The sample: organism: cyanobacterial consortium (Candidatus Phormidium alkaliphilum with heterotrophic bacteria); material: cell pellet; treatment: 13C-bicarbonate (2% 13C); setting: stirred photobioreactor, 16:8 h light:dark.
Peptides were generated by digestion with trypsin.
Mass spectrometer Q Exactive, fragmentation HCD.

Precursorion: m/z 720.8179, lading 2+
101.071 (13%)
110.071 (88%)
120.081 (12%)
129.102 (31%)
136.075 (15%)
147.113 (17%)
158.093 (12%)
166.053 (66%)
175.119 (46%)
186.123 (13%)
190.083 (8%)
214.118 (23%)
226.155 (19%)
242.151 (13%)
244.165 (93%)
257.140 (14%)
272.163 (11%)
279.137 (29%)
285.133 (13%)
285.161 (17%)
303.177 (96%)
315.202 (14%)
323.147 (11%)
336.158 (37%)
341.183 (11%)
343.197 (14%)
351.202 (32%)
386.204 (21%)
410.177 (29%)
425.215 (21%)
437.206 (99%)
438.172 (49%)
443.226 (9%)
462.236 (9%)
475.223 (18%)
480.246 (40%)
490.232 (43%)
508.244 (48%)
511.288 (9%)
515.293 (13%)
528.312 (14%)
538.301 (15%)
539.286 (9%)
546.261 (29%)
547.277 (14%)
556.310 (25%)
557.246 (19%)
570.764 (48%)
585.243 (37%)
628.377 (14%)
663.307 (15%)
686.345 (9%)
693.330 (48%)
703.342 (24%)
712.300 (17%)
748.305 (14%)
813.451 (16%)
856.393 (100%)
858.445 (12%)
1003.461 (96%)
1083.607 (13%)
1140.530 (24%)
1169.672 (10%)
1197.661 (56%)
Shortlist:
- DGQHFYFAGDGAR [0.99]
Elemental formula: C64H85N19O20
Precursor mass error: -0.4 ppm
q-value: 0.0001
Observed mass: 1439.621 Da
Residues whose order the peaks leave open: G2-Q3, G9-D10, G11-A12
Peak labels:
- 101.07: imm Q
- 110.07: imm H
- 120.08: imm F
- 136.08: imm Y
- 158.09: y1-NH3
- 175.12: y1
- 257.14: internal HF-CO
- 285.13: internal HF
- 303.18: y3
- 323.15: internal GQH
- 410.18: a4
- 438.17: b4
- 475.22: y5
- 546.26: y6
- 557.25: a5
- 570.76: y10^2
- 585.24: b5
- 663.31: y12^2
- 693.33: y7
- 712.30: p-NH3^2
- 748.31: b6
- 856.39: y8
- 1003.46: y9
- 1140.53: y10
Further peaks fit a co-eluting peptide: SASIRIPLTGSNPK/2 at m/z 720.91, with y1 147.11, y2 244.17, b5 515.29, b6 628.38, y8 813.45, b11 1083.61, b12 1197.66